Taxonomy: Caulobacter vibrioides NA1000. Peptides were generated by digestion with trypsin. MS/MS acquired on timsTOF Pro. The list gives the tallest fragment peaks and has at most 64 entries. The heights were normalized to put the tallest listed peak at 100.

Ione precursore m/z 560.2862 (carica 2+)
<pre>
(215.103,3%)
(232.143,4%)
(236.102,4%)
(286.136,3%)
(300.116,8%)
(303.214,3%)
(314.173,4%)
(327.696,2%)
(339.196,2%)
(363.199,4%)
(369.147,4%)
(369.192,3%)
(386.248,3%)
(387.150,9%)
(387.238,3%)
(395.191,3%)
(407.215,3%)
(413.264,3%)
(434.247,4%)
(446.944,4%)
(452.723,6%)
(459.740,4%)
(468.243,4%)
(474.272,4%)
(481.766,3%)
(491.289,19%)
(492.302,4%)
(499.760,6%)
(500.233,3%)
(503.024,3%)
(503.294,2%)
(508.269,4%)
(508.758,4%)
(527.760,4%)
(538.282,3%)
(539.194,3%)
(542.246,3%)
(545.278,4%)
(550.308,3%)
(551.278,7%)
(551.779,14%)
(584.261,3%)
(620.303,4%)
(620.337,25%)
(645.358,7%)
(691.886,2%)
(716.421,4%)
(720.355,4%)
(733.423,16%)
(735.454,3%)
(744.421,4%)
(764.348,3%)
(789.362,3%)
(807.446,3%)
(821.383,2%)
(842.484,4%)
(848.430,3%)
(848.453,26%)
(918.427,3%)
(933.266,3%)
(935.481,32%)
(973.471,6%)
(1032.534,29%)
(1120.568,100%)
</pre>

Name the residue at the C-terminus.
Lysine, i.e. K.

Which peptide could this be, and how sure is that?
SPSDLESTRK, probability 99%

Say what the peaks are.
mz,ion
303.214,y2
369.147,b4-H2O
386.248,y3-H2O
387.150,b4
387.238,y3-NH3
468.243,y8^2
474.272,y4-NH3
491.289,y4
500.233,b5
542.246,int(PSDLE)
551.278,prec-H2O^2
551.779,prec-NH3^2
620.337,y5
733.423,y6
848.453,y7
935.481,y8
973.471,b9
1032.534,y9

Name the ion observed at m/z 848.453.
The ion observed at m/z 848.453 is y7. It represents the last 7 residues (DLESTRK), charge 1+.

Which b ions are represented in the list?
b4, b5 and b9.

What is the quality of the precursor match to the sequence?
Referenced to the computed m/z of 560.2857, the error is +1.0 ppm.